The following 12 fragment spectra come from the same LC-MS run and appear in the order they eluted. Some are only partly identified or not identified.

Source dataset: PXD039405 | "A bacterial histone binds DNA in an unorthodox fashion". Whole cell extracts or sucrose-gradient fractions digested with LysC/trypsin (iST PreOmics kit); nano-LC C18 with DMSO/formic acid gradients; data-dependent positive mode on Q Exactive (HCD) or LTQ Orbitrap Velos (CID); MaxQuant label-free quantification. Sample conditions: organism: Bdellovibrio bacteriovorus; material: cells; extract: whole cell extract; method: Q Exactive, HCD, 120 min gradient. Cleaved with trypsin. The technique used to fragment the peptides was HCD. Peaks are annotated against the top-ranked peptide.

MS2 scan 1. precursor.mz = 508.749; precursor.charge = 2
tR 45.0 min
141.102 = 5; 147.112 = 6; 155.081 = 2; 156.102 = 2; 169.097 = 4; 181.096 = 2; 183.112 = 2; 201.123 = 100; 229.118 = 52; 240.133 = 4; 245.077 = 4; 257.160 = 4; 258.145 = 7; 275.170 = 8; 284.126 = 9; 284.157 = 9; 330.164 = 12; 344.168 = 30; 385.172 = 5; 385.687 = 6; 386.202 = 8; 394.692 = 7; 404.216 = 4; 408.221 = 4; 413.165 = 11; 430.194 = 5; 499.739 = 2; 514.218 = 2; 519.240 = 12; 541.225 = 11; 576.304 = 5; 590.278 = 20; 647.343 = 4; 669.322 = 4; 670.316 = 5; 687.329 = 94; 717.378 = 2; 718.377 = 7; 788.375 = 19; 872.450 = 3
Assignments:
147.112  y1+ +K
275.170  y2+ +Q
404.216  y3+ +E
519.240  y4+ +D
590.278  y5+ +A
687.329  y6+ +P
344.168  y6++
788.375  y7+ +T
394.692  y7++
229.118  b2+ +DL
330.164  b3+ +T
257.160  y2-H2O+
258.145  y2-NH3+
386.202  y3-H2O+
669.322  y6-H2O+
385.687  y7-H2O++
201.123  a2+
499.739  precursor-H2O++
141.102  int. PA-CO
169.097  int. PA
245.077  int. DE
385.172  int. TPAD
413.165  int. PADE
541.225  int. PADEQ
Putative peptide: DLTPADEQK
Confidence in the match: near certain, 99%
Calculated mass: 1015.4822 Da; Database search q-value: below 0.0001

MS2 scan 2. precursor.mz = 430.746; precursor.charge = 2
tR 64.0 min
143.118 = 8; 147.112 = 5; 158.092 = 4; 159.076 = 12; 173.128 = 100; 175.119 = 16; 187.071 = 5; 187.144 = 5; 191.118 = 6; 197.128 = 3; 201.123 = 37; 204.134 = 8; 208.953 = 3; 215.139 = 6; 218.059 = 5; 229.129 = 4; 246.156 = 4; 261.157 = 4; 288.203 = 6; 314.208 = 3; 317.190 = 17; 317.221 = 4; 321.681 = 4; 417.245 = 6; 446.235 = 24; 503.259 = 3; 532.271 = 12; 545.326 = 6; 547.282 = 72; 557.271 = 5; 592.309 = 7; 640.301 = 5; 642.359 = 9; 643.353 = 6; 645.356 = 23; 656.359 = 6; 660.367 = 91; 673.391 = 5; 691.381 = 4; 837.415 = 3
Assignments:
175.119  y1+ +R
246.156  y2+ +A
317.190  y3+ +A
446.235  y4+ +E
547.282  y5+ +T
660.367  y6+ +L
201.123  b2+ +SL
314.208  b3+ +L
158.092  y1-NH3+
229.129  y2-NH3+
642.359  y6-H2O+
321.681  y6-H2O++
173.128  a2+
187.144  int. LT-CO
197.128  int. LT-H2O
215.139  int. LT
Putative peptide: SLLTEAAR
Confidence in the match: near certain, 99%
Calculated mass: 859.4763 Da; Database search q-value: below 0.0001

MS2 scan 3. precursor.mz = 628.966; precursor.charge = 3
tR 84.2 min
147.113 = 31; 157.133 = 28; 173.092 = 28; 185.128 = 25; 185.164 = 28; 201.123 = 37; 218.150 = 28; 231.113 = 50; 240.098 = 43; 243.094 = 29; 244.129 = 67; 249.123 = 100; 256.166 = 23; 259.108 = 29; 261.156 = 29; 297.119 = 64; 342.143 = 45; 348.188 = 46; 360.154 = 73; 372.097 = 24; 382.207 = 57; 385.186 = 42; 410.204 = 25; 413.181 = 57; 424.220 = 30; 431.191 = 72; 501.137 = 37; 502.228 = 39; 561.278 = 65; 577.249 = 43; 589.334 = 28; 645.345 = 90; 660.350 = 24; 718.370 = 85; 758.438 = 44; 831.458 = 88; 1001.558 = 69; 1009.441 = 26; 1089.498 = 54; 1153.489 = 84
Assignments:
147.113  y1+ +K
261.156  y2+ +N
424.220  y3+ +Y
561.278  y4+ +H
660.350  y5+ +V
1009.441  y8+ +SM(ox)D
1153.489  y10+ +GS
577.249  y10++
244.129  y2-NH3+
1089.498  y10-CH4SO+
259.108  b2-H2O+
360.154  b3-H2O+
431.191  b4-H2O+
502.228  b5-H2O+
249.123  a2+
256.166  int. AAL
Putative peptide: EFTAALVGSSM(ox)DVHYNK
Confidence in the match: very likely, 90%
Calculated mass: 1883.8724 Da; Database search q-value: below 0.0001
Likely also present: EQGLLEQINSK, charge 2, m/z 629.83; its peaks: y3+ 348.188, y5+ 589.334, y6+ 718.370, y7+ 831.458, y9+ 1001.558

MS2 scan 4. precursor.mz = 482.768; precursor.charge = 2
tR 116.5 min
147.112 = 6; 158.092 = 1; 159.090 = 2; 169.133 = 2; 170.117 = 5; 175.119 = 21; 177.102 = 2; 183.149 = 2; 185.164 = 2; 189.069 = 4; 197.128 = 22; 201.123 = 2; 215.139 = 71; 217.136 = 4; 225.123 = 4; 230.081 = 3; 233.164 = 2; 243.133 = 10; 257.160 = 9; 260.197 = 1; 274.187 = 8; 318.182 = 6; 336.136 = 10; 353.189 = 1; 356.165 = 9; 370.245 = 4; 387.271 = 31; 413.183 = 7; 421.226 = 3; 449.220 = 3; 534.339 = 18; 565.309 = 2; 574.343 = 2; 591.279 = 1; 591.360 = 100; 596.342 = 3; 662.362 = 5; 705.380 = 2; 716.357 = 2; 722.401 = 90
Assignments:
175.119  y1+ +R
274.187  y2+ +V
387.271  y3+ +L
534.339  y4+ +F
591.360  y5+ +G
722.401  y6+ +M
243.133  b2+ +EI
158.092  y1-NH3+
257.160  y2-NH3+
370.245  y3-NH3+
705.380  y6-NH3+
353.189  y6-NH3++
225.123  b2-H2O+
356.165  b3-H2O+
413.183  b4-H2O+
215.139  a2+
189.069  int. MG
318.182  int. GFL
336.136  int. MGF
449.220  int. IMGF
Putative peptide: EIMGFLVR
Confidence in the match: near certain, 99%
Calculated mass: 963.5212 Da; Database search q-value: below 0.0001

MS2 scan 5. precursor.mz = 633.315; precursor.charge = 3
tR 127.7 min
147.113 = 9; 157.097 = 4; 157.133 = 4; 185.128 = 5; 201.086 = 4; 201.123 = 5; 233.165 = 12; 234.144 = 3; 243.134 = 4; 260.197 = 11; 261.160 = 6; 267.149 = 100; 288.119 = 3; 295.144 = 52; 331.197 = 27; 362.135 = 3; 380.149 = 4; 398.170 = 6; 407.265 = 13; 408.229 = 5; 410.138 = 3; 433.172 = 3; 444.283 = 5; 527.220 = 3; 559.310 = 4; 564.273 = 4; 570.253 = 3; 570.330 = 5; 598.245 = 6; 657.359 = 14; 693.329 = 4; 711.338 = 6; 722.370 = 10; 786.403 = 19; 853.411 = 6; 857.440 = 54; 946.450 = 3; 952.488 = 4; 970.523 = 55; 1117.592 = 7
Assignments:
147.113  y1+ +K
234.144  y2+ +S
331.197  y3+ +P
444.283  y4+ +I
559.310  y5+ +D
722.370  y6+ +Y
853.411  y7+ +M
952.488  y8+ +V
157.097  b2+ +GV
946.450  b9+
Putative peptide: GVLETAM(ox)LDVMYDIPSK
Confidence in the match: near certain, 99%
Calculated mass: 1896.9213 Da; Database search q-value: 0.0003
Likely also present: FFIAESYFLK, charge 2, m/z 632.83; its peaks: y2+ 260.197, b2+ 295.144, y3+ 407.265, b3+ 408.229, y4+ 570.330, y5+ 657.359, y6+ 786.403, y7+ 857.440, y8+ 970.523, y9+ 1117.592

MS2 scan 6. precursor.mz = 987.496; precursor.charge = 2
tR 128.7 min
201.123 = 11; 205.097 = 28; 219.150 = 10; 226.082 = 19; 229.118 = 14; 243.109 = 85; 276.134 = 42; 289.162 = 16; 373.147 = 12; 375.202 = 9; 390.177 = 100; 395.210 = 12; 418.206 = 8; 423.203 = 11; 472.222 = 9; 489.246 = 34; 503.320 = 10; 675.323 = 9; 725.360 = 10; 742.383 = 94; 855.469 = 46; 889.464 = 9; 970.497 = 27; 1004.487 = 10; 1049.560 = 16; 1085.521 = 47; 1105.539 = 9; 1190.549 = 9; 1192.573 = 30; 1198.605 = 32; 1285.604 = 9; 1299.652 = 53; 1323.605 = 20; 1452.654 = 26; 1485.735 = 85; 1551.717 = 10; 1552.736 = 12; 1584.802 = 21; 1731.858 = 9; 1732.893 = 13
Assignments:
289.162  y2+ +NR
418.206  y3+ +E
742.383  y7+
855.469  y8+ +I
970.497  y9+ +D
1085.521  y10+ +D
1198.605  y11+ +I
1299.652  y12+ +T
1485.735  y13+ +W
1584.802  y14+ +V
1731.858  y15+ +F
243.109  b2+ +NQ
390.177  b3+ +F
489.246  b4+ +V
675.323  b5+ +W
889.464  b7+ +TI
1004.487  b8+ +D
725.360  y7-NH3+
226.082  b2-NH3+
373.147  b3-NH3+
472.222  b4-NH3+
201.123  int. ID-CO
229.118  int. ID
375.202  int. QFV
Putative peptide: NQFVWTIDDIPAGVENR
Confidence in the match: very likely, 90%
Calculated mass: 1972.9643 Da; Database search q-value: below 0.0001
Likely also present: GFAFVEMSTDDEAATAIAK, charge 2, m/z 987.46; its peaks: b2+ 205.097, b3+ 276.134, b4+ 423.203, y5+ 503.320, y11+ 1105.539, y12+ 1192.573, y13+ 1323.605, y14+ 1452.654, y15+ 1551.717

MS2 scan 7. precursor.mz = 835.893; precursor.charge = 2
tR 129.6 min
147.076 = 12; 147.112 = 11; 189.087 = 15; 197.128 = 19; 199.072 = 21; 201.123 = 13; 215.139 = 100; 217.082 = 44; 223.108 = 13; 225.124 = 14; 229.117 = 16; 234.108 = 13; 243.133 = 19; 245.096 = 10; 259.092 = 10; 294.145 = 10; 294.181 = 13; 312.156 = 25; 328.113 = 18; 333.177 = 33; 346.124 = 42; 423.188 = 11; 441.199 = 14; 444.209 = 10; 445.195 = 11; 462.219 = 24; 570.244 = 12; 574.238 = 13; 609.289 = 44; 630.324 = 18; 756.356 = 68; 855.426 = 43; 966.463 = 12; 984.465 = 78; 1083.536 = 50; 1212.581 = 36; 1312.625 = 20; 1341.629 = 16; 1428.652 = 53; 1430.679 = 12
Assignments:
147.112  y1+ +K
333.177  y3+ +GE
462.219  y4+ +E
609.289  y5+ +F
756.356  y6+ +F
855.426  y7+ +V
984.465  y8+ +E
1083.536  y9+ +V
1212.581  y10+ +E
1341.629  y11+ +E
1428.652  y12+ +S
243.133  b2+ +EI
444.209  y4-H2O+
445.195  y4-NH3+
966.463  y8-H2O+
225.124  b2-H2O+
312.156  b3-H2O+
441.199  b4-H2O+
570.244  b5-H2O+
215.139  a2+
189.087  int. SE-CO
199.072  int. SE-H2O
201.123  int. IS
217.082  int. SE
229.117  int. EV
259.092  int. EE
328.113  int. SEE-H2O
346.124  int. SEE
Putative peptide: EISEEVEVFFEGEK
Confidence in the match: near certain, 99%
Calculated mass: 1669.7723 Da; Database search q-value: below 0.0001

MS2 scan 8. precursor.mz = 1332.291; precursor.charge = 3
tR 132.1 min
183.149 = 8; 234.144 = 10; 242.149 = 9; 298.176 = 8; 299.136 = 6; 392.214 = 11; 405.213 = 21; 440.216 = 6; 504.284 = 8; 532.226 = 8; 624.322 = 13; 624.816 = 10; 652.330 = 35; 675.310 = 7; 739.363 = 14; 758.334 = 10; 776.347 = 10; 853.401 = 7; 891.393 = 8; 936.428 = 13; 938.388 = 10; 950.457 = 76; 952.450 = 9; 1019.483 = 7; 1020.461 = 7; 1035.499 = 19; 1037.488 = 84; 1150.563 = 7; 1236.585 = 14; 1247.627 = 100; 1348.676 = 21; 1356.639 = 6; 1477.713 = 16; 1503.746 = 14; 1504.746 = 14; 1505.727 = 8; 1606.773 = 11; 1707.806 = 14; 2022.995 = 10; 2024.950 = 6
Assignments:
234.144  y2+ +SK
392.214  y4+ +SA
652.330  y6+ +PY
739.363  y7+ +S
853.401  y8+ +N
950.457  y9+ +P
1037.488  y10+ +S
1150.563  y11+ +I
1247.627  y12+ +P
624.322  y12++
1348.676  y13+ +T
1477.713  y14+ +E
1606.773  y15+ +E
1707.806  y16+ +T
405.213  b3+ +YLQ
504.284  b4+ +V
936.428  b8+
1035.499  b9+ +V
1356.639  b12+ +YGT
1019.483  y10-H2O+
1020.461  y10-NH3+
242.149  int. LQ
298.176  int. PIS
299.136  int. SPN
Putative peptide: YLQVSTDEVYGTLQMEDPAFTEETPISPNSPYSASK
Confidence in the match: near certain, 99%
Calculated mass: 3993.8354 Da; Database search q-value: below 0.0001

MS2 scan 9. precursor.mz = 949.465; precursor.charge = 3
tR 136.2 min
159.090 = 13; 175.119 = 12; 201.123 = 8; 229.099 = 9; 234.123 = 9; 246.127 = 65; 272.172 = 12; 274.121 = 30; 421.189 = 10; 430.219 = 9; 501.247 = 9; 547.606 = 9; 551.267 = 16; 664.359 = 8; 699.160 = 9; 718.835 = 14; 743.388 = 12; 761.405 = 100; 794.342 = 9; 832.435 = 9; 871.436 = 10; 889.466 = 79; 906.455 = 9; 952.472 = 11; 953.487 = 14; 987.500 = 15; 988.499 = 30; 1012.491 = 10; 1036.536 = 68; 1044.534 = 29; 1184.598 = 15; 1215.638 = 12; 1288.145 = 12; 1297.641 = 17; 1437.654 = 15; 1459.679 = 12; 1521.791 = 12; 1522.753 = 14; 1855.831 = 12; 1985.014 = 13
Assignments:
551.267  y5+
664.359  y6+ +L
761.405  y7+ +P
832.435  y8+ +A
889.466  y9+ +G
1036.536  y10+ +F
1297.641  y12+ +NF
274.121  b2+ +C(cam)L
421.189  b3+ +F
952.472  b7+
718.835  b12++
743.388  y7-H2O+
871.436  y9-H2O+
246.127  a2+
Putative peptide: C(cam)LFDFIRPDSGQINFFGAPLTSESK
Confidence in the match: very likely, 90%
Calculated mass: 2845.3745 Da; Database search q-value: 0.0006

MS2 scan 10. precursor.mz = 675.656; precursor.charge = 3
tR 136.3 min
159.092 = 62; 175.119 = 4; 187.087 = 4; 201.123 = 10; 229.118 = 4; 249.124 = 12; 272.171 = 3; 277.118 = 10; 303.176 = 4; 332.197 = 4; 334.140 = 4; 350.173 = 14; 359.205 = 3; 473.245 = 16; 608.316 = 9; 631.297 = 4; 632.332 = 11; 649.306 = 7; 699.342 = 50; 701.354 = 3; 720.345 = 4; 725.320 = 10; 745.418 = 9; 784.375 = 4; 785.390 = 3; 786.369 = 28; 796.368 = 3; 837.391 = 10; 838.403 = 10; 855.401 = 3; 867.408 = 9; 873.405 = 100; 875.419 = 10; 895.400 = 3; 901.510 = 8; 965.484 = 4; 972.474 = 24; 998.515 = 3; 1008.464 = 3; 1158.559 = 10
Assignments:
175.119  y1+ +R
272.171  y2+ +P
359.205  y3+ +S
473.245  y4+ +N
699.342  y6+ +PE
350.173  y6++
786.369  y7+ +S
873.405  y8+ +S
972.474  y9+ +V
1158.559  y10+ +W
277.118  b2+ +FE
334.140  b3+ +G
649.306  b6+ +MAL
796.368  b7+ +F
867.408  b8+ +A
855.401  y8-H2O+
631.297  b6-H2O+
249.124  a2+
332.197  int. ALF
159.092  Imm-W
Putative peptide: FEGMALFAWVSSPENSPR
Confidence in the match: near certain, 99%
Calculated mass: 2023.9462 Da; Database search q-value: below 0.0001

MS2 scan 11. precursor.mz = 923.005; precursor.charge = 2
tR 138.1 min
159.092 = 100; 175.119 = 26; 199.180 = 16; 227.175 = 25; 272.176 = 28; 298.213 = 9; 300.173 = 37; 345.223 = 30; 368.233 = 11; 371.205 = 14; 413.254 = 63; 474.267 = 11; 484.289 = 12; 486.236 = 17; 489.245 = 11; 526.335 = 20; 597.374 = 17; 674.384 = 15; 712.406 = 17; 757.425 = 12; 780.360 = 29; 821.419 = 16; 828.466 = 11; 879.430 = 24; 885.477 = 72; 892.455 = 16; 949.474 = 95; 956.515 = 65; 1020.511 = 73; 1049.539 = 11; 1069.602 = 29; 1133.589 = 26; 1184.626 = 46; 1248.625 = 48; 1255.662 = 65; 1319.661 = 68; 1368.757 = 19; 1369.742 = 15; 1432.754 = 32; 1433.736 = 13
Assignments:
175.119  y1+ +R
345.223  y3+ +GL
474.267  y4+ +E
674.384  y6+ +SL
821.419  y7+ +M(ox)
892.455  y8+ +A
949.474  y9+ +G
1020.511  y10+ +A
1133.589  y11+ +L
1248.625  y12+ +D
1319.661  y13+ +A
1432.754  y14+ +L
227.175  b2+ +LL
413.254  b3+ +W
526.335  b4+ +L
597.374  b5+ +A
712.406  b6+ +D
885.477  y9-CH4SO+
956.515  y10-CH4SO+
1069.602  y11-CH4SO+
1184.626  y12-CH4SO+
1255.662  y13-CH4SO+
199.180  a2+
371.205  int. WLA
484.289  int. LWLA
486.236  int. WLAD
159.092  Imm-W
Putative peptide: LLWLADLAGAM(ox)SLEGLR
Confidence in the match: likely, 70%
Alternatives: LLWLADIAGAM(ox)SLEGLR [long shot, 25%]
Leucine and isoleucine cannot be told apart here.

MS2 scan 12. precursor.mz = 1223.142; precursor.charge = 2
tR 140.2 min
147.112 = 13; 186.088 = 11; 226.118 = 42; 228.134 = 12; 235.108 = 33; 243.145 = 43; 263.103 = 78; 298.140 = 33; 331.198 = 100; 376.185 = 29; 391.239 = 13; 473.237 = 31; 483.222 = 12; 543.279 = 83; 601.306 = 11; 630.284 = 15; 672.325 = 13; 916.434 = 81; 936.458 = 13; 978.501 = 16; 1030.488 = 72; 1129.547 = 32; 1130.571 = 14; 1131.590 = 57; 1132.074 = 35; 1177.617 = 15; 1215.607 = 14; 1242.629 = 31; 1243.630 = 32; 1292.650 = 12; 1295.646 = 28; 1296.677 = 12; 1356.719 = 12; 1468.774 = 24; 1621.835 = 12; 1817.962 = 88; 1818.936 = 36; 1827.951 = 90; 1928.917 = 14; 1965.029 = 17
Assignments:
147.112  y1+ +K
331.198  y3+ +PS
543.279  y5+ +PD
672.325  y6+ +E
916.434  y8+ +PF
1030.488  y9+ +N
1129.547  y10+ +V
1242.629  y11+ +I
1827.951  y16+
263.103  b2+ +DF
376.185  b3+ +L
601.306  b5-NH3+
235.108  a2+
228.134  int. LN
243.145  int. NK
473.237  int. PFDL
1243.630  y11+ isotope
Putative peptide: DFLNKPFDLIIVNPFEPDPSK
Confidence in the match: near certain, 99%
Calculated mass: 2444.2628 Da; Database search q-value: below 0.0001